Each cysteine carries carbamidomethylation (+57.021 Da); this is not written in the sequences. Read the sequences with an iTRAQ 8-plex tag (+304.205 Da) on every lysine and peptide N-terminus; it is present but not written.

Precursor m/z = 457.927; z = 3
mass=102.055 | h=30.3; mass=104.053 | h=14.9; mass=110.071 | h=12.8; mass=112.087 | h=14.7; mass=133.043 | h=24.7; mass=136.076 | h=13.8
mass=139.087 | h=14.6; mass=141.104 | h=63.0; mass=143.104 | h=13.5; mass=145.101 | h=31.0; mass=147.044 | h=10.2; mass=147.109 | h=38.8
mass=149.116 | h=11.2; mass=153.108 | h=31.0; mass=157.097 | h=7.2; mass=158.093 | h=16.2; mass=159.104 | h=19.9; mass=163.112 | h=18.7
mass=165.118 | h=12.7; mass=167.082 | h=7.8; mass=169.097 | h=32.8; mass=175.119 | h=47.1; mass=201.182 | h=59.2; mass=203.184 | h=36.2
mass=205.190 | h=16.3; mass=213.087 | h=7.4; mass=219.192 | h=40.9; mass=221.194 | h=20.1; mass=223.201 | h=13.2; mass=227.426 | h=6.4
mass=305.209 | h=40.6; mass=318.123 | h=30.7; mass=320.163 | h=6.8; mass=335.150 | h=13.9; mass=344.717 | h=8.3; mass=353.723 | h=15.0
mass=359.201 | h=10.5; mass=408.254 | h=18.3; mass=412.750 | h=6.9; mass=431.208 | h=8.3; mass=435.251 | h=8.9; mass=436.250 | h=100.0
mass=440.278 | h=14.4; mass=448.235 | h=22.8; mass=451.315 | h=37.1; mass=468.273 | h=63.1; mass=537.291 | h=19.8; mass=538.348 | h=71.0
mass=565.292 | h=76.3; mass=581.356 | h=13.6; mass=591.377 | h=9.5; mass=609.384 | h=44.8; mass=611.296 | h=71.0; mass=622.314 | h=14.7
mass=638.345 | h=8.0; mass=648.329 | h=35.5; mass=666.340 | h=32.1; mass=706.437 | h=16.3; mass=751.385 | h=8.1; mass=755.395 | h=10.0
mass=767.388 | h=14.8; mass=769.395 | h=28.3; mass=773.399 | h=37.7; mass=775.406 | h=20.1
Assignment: METPASK
Probability: 99%
Mods: only the fixed ones | Monoisotopic mass: 1370.7689 Da | Matched intensity: 34% | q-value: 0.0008
Peaks accounted for:
mass=102.055 | h=30.3 | ion=Imm-E; mass=104.053 | h=14.9 | ion=Imm-M; mass=110.071 | h=12.8 | ion=unknown; mass=112.087 | h=14.7 | ion=unknown; mass=133.043 | h=24.7 | ion=unknown; mass=136.076 | h=13.8 | ion=unknown
mass=139.087 | h=14.6 | ion=unknown; mass=141.104 | h=63.0 | ion=unknown; mass=143.104 | h=13.5 | ion=unknown; mass=145.101 | h=31.0 | ion=unknown; mass=147.044 | h=10.2 | ion=unknown; mass=147.109 | h=38.8 | ion=unknown
mass=149.116 | h=11.2 | ion=unknown; mass=153.108 | h=31.0 | ion=unknown; mass=157.097 | h=7.2 | ion=unknown; mass=158.093 | h=16.2 | ion=unknown; mass=159.104 | h=19.9 | ion=unknown; mass=163.112 | h=18.7 | ion=unknown
mass=165.118 | h=12.7 | ion=unknown; mass=167.082 | h=7.8 | ion=unknown; mass=169.097 | h=32.8 | ion=unknown; mass=175.119 | h=47.1 | ion=unknown; mass=201.182 | h=59.2 | ion=unknown; mass=203.184 | h=36.2 | ion=unknown
mass=205.190 | h=16.3 | ion=unknown; mass=213.087 | h=7.4 | ion=unknown; mass=219.192 | h=40.9 | ion=unknown; mass=221.194 | h=20.1 | ion=unknown; mass=223.201 | h=13.2 | ion=unknown; mass=227.426 | h=6.4 | ion=unknown
mass=305.209 | h=40.6 | ion=cleaved tag; mass=318.123 | h=30.7 | ion=unknown; mass=320.163 | h=6.8 | ion=unknown; mass=335.150 | h=13.9 | ion=unknown; mass=344.717 | h=8.3 | ion=y4-H2O++; mass=353.723 | h=15.0 | ion=y4++
mass=359.201 | h=10.5 | ion=unknown; mass=408.254 | h=18.3 | ion=a1; mass=412.750 | h=6.9 | ion=unknown; mass=431.208 | h=8.3 | ion=unknown; mass=435.251 | h=8.9 | ion=unknown; mass=436.250 | h=100.0 | ion=b1
mass=440.278 | h=14.4 | ion=unknown; mass=448.235 | h=22.8 | ion=unknown; mass=451.315 | h=37.1 | ion=y1; mass=468.273 | h=63.1 | ion=unknown; mass=537.291 | h=19.8 | ion=unknown; mass=538.348 | h=71.0 | ion=y2
mass=565.292 | h=76.3 | ion=b2; mass=581.356 | h=13.6 | ion=unknown; mass=591.377 | h=9.5 | ion=y3-H2O; mass=609.384 | h=44.8 | ion=y3; mass=611.296 | h=71.0 | ion=unknown; mass=622.314 | h=14.7 | ion=unknown
mass=638.345 | h=8.0 | ion=a3; mass=648.329 | h=35.5 | ion=b3-H2O; mass=666.340 | h=32.1 | ion=b3; mass=706.437 | h=16.3 | ion=y4; mass=751.385 | h=8.1 | ion=unknown; mass=755.395 | h=10.0 | ion=unknown
mass=767.388 | h=14.8 | ion=unknown; mass=769.395 | h=28.3 | ion=unknown; mass=773.399 | h=37.7 | ion=unknown; mass=775.406 | h=20.1 | ion=unknown

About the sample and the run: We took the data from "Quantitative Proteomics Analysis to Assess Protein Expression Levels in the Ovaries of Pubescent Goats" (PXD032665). The sample material stems from Capra hircus. Sample details: strain: Anhui white goat; material: ovary; itraq mix: prepubertal and pubertal ovaries. Cleaved with trypsin. Spectra were acquired on Q Exactive HF.